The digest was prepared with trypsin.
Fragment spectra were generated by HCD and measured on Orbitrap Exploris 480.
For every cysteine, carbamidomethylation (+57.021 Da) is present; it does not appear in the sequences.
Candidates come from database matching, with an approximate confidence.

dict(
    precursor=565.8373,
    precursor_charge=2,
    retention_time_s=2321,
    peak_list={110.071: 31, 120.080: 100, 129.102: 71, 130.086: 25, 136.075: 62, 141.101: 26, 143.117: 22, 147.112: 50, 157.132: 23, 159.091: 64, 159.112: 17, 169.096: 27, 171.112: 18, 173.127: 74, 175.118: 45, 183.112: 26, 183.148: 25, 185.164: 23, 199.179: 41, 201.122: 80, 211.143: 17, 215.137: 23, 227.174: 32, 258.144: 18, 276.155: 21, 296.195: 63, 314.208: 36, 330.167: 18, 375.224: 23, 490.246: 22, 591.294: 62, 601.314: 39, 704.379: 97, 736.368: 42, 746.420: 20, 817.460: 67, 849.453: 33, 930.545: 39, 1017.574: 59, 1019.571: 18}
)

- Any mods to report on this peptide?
  Negative.

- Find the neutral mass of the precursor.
  Neutral mass = 2 × (m/z − 1.00728) = 1129.660 Da.

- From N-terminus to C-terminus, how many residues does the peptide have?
  It contains 10 residues.

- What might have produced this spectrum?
  ISLLITDVEK (confidence 0.99)

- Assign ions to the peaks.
  y1: 147.112
y2: 276.155
y3: 375.224
y4: 490.246
y5: 591.294
y6: 704.379
y7: 817.460
y8: 930.545
y9: 1017.574
b2: 201.122
b3: 314.208
y1-H2O: 129.102
y1-NH3: 130.086
y2-H2O: 258.144
b2-H2O: 183.112
b3-H2O: 296.195
a2: 173.127
int LL-CO: 199.179
int IT: 215.137
int LL: 227.174
int ITD: 330.167

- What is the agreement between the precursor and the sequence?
  m/z (calc) = 565.8370; error = +0.5 ppm.

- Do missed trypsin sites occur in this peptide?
  None.

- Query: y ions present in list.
  y1, y2, y3, y4, y5, y6, y7, y8 and y9.